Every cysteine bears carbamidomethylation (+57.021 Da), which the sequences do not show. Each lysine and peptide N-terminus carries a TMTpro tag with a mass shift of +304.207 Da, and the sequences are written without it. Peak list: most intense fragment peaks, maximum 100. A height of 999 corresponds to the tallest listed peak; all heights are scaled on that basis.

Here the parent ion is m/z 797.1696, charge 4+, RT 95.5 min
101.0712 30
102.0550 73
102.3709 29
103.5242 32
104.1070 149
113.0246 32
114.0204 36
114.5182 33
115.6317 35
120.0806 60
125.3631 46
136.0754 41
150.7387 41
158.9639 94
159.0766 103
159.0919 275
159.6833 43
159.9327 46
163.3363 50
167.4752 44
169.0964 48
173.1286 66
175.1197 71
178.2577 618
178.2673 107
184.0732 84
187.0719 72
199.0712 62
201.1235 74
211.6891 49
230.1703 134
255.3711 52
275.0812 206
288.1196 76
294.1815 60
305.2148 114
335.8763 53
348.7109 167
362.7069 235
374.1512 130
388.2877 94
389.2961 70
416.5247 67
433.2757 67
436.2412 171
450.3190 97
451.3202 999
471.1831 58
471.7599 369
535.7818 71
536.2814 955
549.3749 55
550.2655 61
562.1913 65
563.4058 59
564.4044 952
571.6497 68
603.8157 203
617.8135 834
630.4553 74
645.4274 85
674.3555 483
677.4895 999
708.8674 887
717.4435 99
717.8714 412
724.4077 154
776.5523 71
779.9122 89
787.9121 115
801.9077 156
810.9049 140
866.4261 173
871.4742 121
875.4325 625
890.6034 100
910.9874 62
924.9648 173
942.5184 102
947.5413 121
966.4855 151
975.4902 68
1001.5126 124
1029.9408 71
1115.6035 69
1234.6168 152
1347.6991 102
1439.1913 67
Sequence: QGPHFAEYLSWEVTGECNVLLK
Confidence: firm
Molecular formula: C133[13C]14H223N31[15N]4O41S; Calculated monoisotopic mass: 3184.6513 Da; Backbone bonds with an ion: 17 of 21; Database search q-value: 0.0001; From protein: Myomesin-1 (Myom1, Q62234); Organism: Mus musculus; Stretches of unproven order: G2-H4, G15-C17
Peak identities: 451.3202: y1, 677.4895: y3, 536.2814: b7 2+, 564.4044: y2, 708.8674: b10-H2O 2+, 617.8135: b8 2+, 875.4325: b12 2+, 674.3555: b9 2+, 717.8714: b10 2+, 471.7599: b6 2+, 159.0919: W immonium, 362.7069: b4 2+, 275.0812: CN internal, 924.9648: b13 2+, 866.4261: b12-H2O 2+, 436.2412: b5 2+, 801.9077: b11-H2O 2+, 724.4077: b4, 1234.6168: b8, 966.4855: b14-H2O 2+, 810.9049: b11 2+, 374.1512: CNV internal, 871.4742: b5, 305.2148: tag ion, 159.0766: TG internal, 942.5184: b6, 1347.6991: b9, 890.6034: y5, 288.1196: TGE internal, 201.1235: LS internal, 102.0550: E immonium, 187.0719: GE internal, 776.5523: y4, 975.4902: b14 2+, 433.2757: b1, 173.1286: LS-CO internal, 910.9874: y13-H2O 2+, 550.2655: YLSW internal, 120.0806: F immonium, 136.0754: Y immonium, 101.0712: Q immonium

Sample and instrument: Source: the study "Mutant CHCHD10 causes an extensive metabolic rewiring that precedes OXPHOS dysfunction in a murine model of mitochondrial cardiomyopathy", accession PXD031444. Sample organism: Mus musculus. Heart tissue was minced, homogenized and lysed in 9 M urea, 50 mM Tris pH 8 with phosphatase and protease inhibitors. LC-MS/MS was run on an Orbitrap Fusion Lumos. Sample details: material: heart. The proteins underwent trypsin digestion. Mass spectrometer Orbitrap Fusion Lumos, fragmentation HCD.